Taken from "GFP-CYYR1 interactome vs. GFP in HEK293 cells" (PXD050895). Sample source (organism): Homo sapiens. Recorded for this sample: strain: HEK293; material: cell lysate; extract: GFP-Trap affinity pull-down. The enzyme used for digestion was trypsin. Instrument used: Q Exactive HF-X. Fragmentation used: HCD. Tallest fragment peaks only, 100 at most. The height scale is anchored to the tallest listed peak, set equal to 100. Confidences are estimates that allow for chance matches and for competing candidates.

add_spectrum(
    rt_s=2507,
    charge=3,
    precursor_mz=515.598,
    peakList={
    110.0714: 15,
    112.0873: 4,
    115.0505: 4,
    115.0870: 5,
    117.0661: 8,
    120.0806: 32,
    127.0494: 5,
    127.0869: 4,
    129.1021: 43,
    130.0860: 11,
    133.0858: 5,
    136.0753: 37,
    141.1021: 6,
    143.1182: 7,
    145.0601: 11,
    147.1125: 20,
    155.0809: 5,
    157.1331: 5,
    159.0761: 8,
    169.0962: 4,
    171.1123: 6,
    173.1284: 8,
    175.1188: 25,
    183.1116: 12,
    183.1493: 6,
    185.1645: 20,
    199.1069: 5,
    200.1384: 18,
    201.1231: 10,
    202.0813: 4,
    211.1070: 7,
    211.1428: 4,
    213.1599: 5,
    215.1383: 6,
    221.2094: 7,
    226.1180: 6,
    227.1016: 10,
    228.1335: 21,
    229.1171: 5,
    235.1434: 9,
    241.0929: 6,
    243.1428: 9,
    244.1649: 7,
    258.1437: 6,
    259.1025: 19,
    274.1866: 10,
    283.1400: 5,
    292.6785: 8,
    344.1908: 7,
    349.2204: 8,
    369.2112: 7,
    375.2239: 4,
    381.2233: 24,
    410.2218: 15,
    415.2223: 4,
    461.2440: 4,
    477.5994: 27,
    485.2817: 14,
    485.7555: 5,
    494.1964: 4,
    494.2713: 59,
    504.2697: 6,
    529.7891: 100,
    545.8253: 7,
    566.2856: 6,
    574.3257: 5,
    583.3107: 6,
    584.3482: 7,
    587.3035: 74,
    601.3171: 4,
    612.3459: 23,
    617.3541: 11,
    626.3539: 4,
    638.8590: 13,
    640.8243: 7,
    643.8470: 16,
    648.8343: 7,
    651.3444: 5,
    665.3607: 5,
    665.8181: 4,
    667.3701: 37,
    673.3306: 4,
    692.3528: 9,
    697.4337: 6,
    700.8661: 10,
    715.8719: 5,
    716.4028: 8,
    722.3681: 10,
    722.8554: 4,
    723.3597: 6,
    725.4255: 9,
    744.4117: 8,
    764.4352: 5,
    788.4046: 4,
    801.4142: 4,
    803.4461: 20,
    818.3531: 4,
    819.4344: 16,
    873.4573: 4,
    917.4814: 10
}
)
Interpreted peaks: 112.0873 -> immonium R-NH3 | 117.0661 -> a2 | 127.0494 -> b2-H2O | 136.0753 -> immonium Y | 145.0601 -> b2 | 175.1188 -> y1 | 241.0929 -> b3-H2O | 259.1025 -> b3 | 381.2233 -> y6^2+ | 485.7555 -> y8-NH3^2+ | 494.2713 -> y8^2+ | 529.7891 -> y9^2+ | 587.3035 -> y10^2+ | 643.8470 -> y11^2+ | 692.3528 -> y12-NH3^2+ | 700.8661 -> y12^2+ | 744.4117 -> y6-NH3 | 873.4573 -> y7-NH3
Interpretation: GSNLDAPEPYRIGR
Probability: 0.99
Other candidates: -
Modified residues: none | Elemental formula: C66H105N21O22 | Matched intensity: 36% | From protein: DNA (cytosine-5)-methyltransferase 1 (DNMT1, P26358) | Protein positions: 982-995 | Neutral mass: 1543.772 Da